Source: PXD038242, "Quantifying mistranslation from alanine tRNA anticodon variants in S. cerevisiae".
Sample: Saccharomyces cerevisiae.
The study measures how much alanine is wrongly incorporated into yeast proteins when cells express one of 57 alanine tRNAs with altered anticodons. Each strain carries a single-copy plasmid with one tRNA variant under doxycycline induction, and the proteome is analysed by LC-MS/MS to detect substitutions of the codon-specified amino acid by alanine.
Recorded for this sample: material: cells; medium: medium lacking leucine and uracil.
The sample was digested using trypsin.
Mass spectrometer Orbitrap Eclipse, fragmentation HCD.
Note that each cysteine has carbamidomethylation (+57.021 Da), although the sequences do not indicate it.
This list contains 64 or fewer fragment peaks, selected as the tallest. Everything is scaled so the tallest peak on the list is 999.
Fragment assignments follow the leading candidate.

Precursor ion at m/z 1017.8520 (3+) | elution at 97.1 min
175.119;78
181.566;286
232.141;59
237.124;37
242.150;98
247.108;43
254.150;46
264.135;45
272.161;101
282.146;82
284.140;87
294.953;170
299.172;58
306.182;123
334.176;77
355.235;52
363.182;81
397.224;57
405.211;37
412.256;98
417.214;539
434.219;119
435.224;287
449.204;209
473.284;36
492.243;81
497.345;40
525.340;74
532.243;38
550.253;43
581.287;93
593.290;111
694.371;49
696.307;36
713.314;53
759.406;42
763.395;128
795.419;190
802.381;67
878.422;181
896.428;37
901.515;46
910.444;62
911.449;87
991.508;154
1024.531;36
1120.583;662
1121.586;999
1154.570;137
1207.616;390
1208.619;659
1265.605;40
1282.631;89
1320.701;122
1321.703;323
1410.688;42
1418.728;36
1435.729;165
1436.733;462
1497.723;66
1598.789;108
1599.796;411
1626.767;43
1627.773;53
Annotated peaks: 175.119 (y1 +R), 405.211 (y3 +TE), 492.243 (y4 +S), 593.290 (y5 +T), 763.395 (y6 +K[Acetyl]), 878.422 (y7 +D), 991.508 (y8 +L), 1154.570 (y9 +Y), 1282.631 (y10 +Q), 1410.688 (y11 +Q), 1497.723 (y12 +S), 1626.767 (y13 +E), 242.150 (b3 +GAL), 355.235 (b4 +I), 525.340 (b5 +K[Acetyl]), 1265.605 (y10-17), 497.345 (a5), 1627.773 (y13 iso1)
Rank 1: GALIK[Acetyl]PWIFEEVESQQYLDK[Acetyl]TSTER
Conf.: 0.90
Modifications: acetylation on K5 and acetylation on K20 | Formula: C138H211N33O45 | Precursor error: +3.4 ppm | Share of listed intensity explained: 16% | Cleavages seen: 15 of 24 | From protein: tRNA-dihydrouridine(47) synthase [NAD(P)(+)] (DUS3, Q06053) | Species: Saccharomyces cerevisiae | Observed mass: 3050.534 Da | Residues the ladder does not order: G1-L3, P6-V12, T23-E24